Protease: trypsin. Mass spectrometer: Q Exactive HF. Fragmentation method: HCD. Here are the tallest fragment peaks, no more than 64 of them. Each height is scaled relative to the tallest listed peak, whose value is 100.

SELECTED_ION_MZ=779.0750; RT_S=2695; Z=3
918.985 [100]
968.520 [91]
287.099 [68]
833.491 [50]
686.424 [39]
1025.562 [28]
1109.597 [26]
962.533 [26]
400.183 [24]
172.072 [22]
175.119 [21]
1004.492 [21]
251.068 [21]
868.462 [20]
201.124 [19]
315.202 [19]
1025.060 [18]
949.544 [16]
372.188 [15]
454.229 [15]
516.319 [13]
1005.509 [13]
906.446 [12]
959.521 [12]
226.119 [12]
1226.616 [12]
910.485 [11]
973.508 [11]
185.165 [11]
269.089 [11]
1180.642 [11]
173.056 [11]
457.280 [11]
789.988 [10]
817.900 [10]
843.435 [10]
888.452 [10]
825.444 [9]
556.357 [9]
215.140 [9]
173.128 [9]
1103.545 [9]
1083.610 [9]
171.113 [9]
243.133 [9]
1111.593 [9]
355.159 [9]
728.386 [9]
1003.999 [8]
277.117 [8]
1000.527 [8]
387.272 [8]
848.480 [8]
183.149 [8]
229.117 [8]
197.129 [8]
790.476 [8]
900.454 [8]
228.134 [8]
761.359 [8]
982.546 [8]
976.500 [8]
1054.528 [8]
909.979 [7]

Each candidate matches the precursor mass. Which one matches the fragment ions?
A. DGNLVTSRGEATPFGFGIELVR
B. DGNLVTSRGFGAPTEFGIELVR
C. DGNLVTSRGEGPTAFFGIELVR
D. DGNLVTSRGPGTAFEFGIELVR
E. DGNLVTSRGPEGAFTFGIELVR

D; DGNLVTSRGPGTAFEFGIELVR. Matched b and y ion counts: 15 for A, 16 for B, 15 for C, 20 for D and 15 for E.

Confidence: near certain, 99%
Assigned peaks: 918.985 -> y17++; 968.520 -> y18++; 287.099 -> b3+; 833.491 -> y7+; 686.424 -> y6+; 1025.562 -> y19++ M+1; 1109.597 -> y9+; 962.533 -> y8+; 400.183 -> b4+; 172.072 -> GN internal; 175.119 -> y1+; 868.462 -> y16++; 201.124 -> VT internal; 315.202 -> y5++; 1025.060 -> y19++; 372.188 -> a4+; 516.319 -> y4+; 959.521 -> y18-H2O++; 1226.616 -> b13+; 910.485 -> y17-H2O++ M+1; 269.089 -> b3-H2O+; 1180.642 -> y10+; 173.056 -> b2+; 843.435 -> b8+; 215.140 -> IE-CO internal; 173.128 -> VT-CO internal; 171.113 -> GI internal; 243.133 -> IE internal; 277.117 -> FE internal; 387.272 -> y3+; 900.454 -> b9+; 228.134 -> NL internal; 1054.528 -> b11+; 909.979 -> y17-H2O++